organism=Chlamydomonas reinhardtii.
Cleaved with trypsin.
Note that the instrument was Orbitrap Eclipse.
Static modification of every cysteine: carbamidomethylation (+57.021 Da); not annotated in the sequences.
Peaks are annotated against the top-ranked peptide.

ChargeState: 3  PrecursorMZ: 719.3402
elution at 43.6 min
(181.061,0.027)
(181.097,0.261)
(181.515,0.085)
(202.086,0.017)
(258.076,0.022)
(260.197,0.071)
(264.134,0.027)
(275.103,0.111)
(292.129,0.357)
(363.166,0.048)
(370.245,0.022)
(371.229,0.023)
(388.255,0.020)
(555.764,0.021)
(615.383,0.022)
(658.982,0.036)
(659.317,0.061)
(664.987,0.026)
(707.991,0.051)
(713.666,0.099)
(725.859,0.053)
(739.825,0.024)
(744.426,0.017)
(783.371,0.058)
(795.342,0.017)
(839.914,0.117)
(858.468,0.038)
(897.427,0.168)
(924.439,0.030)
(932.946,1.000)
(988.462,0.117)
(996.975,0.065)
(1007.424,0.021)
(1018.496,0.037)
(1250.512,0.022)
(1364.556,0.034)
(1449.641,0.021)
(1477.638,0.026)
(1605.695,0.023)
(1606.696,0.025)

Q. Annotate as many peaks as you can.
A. 260.20 is y2 +LK, 388.26 is y3 +Q, 615.38 is y5 +NL, 744.43 is y6 +E, 858.47 is y7 +N, 1018.50 is y8 +C, 725.86 is y11++ +REF, 783.37 is y12++ +D, 839.91 is y13++ +I, 897.43 is y14++ +D, 932.95 is y15++ +A, 996.98 is y16++ +Q, 664.99 is y16+++, 292.13 is b2 +YQ, 363.17 is b3 +A, 370.25 is y3-H2O, 371.23 is y3-NH3, 924.44 is y15-NH3++, 988.46 is y16-NH3++, 275.10 is b2-NH3, 264.13 is a2, 713.67 is prec-NH3+++

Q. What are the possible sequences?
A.
1. YQADIDREFCNENLQLK, probability 99%